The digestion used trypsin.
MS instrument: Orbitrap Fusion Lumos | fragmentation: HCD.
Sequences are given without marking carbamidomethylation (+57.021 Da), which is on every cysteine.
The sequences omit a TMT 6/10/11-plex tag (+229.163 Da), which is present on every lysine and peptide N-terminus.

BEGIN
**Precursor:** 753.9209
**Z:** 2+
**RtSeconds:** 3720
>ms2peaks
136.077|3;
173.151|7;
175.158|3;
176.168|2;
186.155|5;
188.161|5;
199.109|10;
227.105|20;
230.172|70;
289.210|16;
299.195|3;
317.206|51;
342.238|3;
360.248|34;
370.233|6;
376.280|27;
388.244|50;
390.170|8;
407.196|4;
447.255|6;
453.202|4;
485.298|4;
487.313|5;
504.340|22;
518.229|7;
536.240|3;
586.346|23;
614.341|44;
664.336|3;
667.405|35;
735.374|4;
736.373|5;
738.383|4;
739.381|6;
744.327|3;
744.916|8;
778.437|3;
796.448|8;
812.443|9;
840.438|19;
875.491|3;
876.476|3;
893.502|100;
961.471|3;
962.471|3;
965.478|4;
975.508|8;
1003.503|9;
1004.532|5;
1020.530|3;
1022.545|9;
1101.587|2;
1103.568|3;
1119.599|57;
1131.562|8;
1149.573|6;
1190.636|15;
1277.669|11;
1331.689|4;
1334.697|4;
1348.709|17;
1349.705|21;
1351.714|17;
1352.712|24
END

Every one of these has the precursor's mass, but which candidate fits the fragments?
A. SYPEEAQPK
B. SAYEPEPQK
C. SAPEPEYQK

C; SAPEPEYQK. Compare the matched b and y ions: 4 for A, 8 for B and 16 for C.

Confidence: confident
Peaks accounted for: 376.280 (y1), 504.340 (y2), 667.405 (y3), 796.448 (y4), 893.502 (y5), 447.255 (y5 2+), 1022.545 (y6), 1119.599 (y7), 1190.636 (y8), 317.206 (b1), 388.244 (b2), 485.298 (b3), 614.341 (b4), 840.438 (b6), 1003.503 (b7), 1131.562 (b8), 487.313 (y2-NH3), 778.437 (y4-H2O), 875.491 (y5-H2O), 876.476 (y5-NH3), 1004.532 (y6-H2O), 1101.587 (y7-H2O), 370.233 (b2-H2O), 289.210 (a1), 360.248 (a2), 586.346 (a4), 812.443 (a6), 975.508 (a7), 1103.568 (a8), 744.916 (precursor-H2O 2+), 199.109 (int(PE-CO)), 227.105 (int(PE)), 390.170 (int(PEY)), 453.202 (int(PEPE)), 518.229 (int(PEYQ)), 744.327 (int(PEPEYQ)), 136.077 (imm. Y), 230.172 (cleaved tag)